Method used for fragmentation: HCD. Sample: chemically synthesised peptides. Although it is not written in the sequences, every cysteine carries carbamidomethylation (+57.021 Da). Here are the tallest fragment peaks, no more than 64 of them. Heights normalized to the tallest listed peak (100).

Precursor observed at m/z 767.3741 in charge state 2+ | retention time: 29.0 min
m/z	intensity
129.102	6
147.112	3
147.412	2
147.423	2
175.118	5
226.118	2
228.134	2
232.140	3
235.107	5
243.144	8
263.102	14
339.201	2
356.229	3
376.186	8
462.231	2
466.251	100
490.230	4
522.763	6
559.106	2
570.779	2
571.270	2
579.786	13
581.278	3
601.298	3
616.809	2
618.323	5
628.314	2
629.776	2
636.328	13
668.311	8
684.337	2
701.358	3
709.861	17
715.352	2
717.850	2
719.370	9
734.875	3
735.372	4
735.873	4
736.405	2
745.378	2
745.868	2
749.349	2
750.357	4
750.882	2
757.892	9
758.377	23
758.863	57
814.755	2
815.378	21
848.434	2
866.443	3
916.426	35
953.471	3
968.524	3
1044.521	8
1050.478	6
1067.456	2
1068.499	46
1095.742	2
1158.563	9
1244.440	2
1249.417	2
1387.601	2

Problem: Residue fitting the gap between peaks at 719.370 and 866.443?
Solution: Observed 147.073, residue mass 147.068, matched to phenylalanine (F).

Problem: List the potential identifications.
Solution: DFLNKTFSDPHGR
Est. probability: 0.99
Not ruled out: none in contention

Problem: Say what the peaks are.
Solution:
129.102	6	?
147.112	3	?
147.412	2	?
147.423	2	?
175.118	5	y1
226.118	2	?
228.134	2	internal LN
232.140	3	y2
235.107	5	a2
243.144	8	internal NK
263.102	14	b2
339.201	2	?
356.229	3	internal LNK
376.186	8	b3
462.231	2	a4
466.251	100	y4
490.230	4	b4
522.763	6	y9 2+
559.106	2	?
570.779	2	y10-H2O 2+
571.270	2	y10-NH3 2+
579.786	13	y10 2+
581.278	3	y5
601.298	3	b5-NH3
616.809	2	?
618.323	5	b5
628.314	2	?
629.776	2	?
636.328	13	y11 2+
668.311	8	y6
684.337	2	?
701.358	3	b6-H2O
709.861	17	y12 2+
715.352	2	?
717.850	2	?
719.370	9	b6
734.875	3	?
735.372	4	?
735.873	4	?
736.405	2	?
745.378	2	?
745.868	2	?
749.349	2	?
750.357	4	?
750.882	2	?
757.892	9	?
758.377	23	?
758.863	57	parent-NH3 2+
814.755	2	?
815.378	21	y7
848.434	2	b7-H2O
866.443	3	b7
916.426	35	y8
953.471	3	b8
968.524	3	?
1044.521	8	y9
1050.478	6	b9-H2O
1067.456	2	?
1068.499	46	b9
1095.742	2	?
1158.563	9	y10
1244.440	2	?
1249.417	2	?
1387.601	2	?

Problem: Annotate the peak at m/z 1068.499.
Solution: The identity of the m/z 1068.499 peak is b9: the first 9 residues (DFLNKTFSD), charge 1+.

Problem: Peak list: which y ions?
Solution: y1, y2, y4, y5, y6, y7, y8, y9, y10, y11 and y12.

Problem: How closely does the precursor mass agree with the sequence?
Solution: Referenced to the computed m/z of 767.3759, the error is -2.3 ppm.

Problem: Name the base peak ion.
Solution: m/z 466.251 is labelled y4, which refers to the last 4 residues (PHGR), charge 1+.